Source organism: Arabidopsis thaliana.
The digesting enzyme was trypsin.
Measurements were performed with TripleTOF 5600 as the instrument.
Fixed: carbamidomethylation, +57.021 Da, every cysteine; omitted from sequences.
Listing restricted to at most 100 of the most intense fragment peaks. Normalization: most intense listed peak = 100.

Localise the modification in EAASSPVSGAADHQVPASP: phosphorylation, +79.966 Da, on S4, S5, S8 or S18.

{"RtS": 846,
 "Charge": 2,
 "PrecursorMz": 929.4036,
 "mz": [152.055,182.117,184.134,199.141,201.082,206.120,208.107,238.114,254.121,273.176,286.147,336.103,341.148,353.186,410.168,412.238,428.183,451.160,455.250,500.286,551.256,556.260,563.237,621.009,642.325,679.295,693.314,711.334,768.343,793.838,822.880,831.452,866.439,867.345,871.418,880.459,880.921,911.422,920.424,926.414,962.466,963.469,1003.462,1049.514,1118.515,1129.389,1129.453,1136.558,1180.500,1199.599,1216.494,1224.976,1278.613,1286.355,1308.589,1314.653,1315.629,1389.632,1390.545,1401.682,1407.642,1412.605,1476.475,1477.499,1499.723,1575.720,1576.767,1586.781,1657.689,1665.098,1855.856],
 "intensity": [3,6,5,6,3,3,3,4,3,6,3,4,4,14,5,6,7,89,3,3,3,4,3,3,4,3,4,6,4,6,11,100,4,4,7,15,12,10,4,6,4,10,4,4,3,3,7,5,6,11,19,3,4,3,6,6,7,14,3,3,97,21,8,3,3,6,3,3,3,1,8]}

Compatible with y4 at 451.160, y11 at 1129.453 and b15 at 1407.642: S18. Not compatible: S8. The signal assigned to y4 at 451.160, b15 at 1407.642 and y14 at 1412.605 is compatible with S18 and not with S5. The ions y4 at 451.160, b15 at 1407.642 and y14 at 1412.605 fit S18 and not S4. The site is S18, and the peptide is written EAASSPVSGAADHQVPAS(+79.97)P.

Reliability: 99%
Fragment annotation:
- 1407.642: b15
- 451.160: y4
- 1412.605: y14
- 1216.494: y12
- 353.186: y4-H3PO4
- 1389.632: b15-H2O
- 822.880: b18-H3PO4++
- 1129.453: y11
- 428.183: b5-H2O
- 1314.653: y14-H3PO4
- 1308.589: b14
- 1180.500: b13
- 711.334: b8-H2O
- 793.838: y16++
- 1575.720: b17
- 341.148: b4-H2O
- 768.343: b9-H2O
- 201.082: b2
- 1118.515: y12-H3PO4
- 1401.682: y15-H3PO4
- 1657.689: y17